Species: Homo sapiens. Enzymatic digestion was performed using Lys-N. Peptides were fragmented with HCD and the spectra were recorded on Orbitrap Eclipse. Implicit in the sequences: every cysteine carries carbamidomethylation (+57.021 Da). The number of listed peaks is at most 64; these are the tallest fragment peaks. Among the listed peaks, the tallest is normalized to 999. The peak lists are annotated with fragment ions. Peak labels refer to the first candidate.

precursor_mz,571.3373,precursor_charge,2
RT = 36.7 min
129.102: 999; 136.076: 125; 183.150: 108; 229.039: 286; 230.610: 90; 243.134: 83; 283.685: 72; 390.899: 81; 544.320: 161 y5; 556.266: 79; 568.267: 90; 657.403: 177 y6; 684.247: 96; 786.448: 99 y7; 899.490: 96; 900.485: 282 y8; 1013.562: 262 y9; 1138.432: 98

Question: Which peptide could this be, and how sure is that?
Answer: KLNEILQARG (99%)

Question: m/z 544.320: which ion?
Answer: The signal at m/z 544.320 is annotated y5: the last 5 residues (LQARG), charge 1+.

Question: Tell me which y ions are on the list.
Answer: y5, y6, y7, y8 and y9.

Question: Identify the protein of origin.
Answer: Eukaryotic translation initiation factor 3 subunit C-like protein (EIF3CL, B5ME19), residues 333 to 342; the same sequence is also encoded elsewhere (other genes: 1).